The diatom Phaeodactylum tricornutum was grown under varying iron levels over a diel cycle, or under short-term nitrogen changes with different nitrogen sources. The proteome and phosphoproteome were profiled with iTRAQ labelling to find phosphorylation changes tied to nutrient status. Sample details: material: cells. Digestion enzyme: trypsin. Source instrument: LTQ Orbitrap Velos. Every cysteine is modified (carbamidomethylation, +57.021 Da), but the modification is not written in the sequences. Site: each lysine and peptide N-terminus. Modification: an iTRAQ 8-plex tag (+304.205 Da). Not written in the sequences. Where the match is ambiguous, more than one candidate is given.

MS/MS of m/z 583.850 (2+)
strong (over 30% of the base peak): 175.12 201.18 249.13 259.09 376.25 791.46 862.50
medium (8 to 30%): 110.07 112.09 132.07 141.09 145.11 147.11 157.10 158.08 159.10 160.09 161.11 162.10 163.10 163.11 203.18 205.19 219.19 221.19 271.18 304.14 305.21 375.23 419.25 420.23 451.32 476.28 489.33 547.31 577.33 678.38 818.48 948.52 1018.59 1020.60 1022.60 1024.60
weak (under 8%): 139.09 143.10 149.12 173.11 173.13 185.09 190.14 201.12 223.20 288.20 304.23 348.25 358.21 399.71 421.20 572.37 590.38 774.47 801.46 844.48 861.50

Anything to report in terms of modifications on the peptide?
Negative.

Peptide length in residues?
Residue count: 8.

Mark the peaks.
- y1 +R, 175.12
- y2 +L, 288.20
- y3 +S, 375.23
- y4 +T, 476.28
- y5 +T, 577.33
- y6 +T, 678.38
- y7 +I, 791.46
- b1 +A, 376.25
- b2 +I, 489.33
- b3 +T, 590.38
- y2-NH3, 271.18
- y3-NH3, 358.21
- b3-H2O, 572.37
- b5-H2O, 774.47
- b6-H2O, 861.50
- a1, 348.25
- immonium R-NH3, 112.09

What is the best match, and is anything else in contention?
{"AITTTSLR": 0.90}

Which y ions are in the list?
y1, y2, y3, y4, y5, y6 and y7.

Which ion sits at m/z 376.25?
mz=376.25; ion=b1; description=the first residue (A), charge 1+